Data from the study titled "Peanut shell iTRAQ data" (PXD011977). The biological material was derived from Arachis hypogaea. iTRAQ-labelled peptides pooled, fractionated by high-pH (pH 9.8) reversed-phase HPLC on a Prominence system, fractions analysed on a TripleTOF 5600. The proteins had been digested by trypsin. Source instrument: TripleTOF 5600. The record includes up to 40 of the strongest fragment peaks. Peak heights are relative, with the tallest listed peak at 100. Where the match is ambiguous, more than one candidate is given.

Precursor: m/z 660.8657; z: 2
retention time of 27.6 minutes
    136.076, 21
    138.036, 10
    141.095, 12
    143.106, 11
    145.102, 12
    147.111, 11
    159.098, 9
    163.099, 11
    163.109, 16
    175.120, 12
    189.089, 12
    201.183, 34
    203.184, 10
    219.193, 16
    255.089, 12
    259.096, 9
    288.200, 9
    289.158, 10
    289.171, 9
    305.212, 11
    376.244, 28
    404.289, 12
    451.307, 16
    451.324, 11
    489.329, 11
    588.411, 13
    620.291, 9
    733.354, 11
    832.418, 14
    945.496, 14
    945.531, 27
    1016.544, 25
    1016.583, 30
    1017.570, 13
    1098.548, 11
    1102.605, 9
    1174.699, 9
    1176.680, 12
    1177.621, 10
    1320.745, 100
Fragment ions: 175.120 -> y1 +R | 289.158 -> y2 +N | 620.291 -> y5 +AME | 733.354 -> y6 +L | 832.418 -> y7 +V | 945.531 -> y8 +L | 376.244 -> b1 +(+304.21)-A | 489.329 -> b2 +L | 588.411 -> b3 +V | 1320.745 -> parent | 305.212 -> cleaved tag
Match: (+304.21)-ALVLAMENR (very strong, 99%)
Chemical formula: C50[13C]7H101N16[15N]O16S
Monoisotopic mass: 1319.7538 Da
Intensity explained: 38%
Bonds covered: 6 of 8
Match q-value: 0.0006
Neutral mass: 1319.717 Da